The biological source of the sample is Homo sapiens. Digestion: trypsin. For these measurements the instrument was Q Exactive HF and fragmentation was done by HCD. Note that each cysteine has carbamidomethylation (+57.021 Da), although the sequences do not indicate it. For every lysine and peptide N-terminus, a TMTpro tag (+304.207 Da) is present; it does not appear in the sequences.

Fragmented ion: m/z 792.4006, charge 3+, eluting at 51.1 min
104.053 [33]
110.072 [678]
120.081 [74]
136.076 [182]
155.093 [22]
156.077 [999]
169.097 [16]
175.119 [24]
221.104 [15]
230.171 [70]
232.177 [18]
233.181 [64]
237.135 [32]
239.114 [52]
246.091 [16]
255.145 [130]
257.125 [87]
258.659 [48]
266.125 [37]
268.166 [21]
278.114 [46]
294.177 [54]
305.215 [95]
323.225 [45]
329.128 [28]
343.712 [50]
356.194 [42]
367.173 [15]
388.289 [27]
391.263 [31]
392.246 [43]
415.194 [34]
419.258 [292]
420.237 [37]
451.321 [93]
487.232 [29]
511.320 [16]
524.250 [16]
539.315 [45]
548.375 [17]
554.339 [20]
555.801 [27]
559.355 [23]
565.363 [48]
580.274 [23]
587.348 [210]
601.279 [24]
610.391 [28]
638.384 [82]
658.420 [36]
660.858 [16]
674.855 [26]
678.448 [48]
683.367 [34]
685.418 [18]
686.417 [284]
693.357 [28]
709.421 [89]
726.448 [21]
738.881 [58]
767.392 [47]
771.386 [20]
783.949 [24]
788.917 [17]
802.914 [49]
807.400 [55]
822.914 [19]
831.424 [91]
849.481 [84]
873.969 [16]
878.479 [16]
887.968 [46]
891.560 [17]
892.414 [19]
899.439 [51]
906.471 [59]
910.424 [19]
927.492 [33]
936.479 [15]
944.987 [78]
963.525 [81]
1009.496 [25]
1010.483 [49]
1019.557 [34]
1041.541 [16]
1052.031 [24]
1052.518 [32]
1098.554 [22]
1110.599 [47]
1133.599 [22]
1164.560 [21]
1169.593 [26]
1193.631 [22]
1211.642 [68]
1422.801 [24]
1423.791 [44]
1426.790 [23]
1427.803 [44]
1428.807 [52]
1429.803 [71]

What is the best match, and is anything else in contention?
{"NPAVYNFTHQGAGLNMTVH": 0.99}

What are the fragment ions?
156.08	y_1 +H
255.15	y_2 +V
356.19	y_3 +T
487.23	y_4 +M
601.28	y_5 +N
771.39	y_7 +GL
899.44	y_9 +GA
1164.56	y_11 +HQ
419.26	b_1 +N
587.35	b_3 +PA
686.42	b_4 +V
849.48	b_5 +Y
963.53	b_6 +N
1110.60	b_7 +F
1211.64	b_8 +T
674.86	b_9(2+) +H
738.88	b_10(2+) +Q
767.39	b_11(2+) +G
802.91	b_12(2+) +A
831.42	b_13(2+) +G
887.97	b_14(2+) +L
944.99	b_15(2+) +N
237.14	y_2-H2O
1009.50	y_10-H2O
1010.48	y_10-NH3
1193.63	b_8-H2O
822.91	b_13-NH3(2+)
936.48	b_15-NH3(2+)
1052.03	b_17-H2O(2+)
1052.52	b_17-NH3(2+)
391.26	a_1
559.36	a_3
658.42	a_4
169.10	int(PA)
221.10	int(TH-H2O)
239.11	int(TH)
246.09	int(NM)
257.13	int(QGA)
266.13	int(HQ)
268.17	int(PAV)
278.11	int(YN)
367.17	int(THQ)
524.25	int(VYNF)
104.05	imm M
110.07	imm H
120.08	imm F
136.08	imm Y
305.22	cleaved tag

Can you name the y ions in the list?
y1, y2, y3, y4, y5, y7, y9 and y11.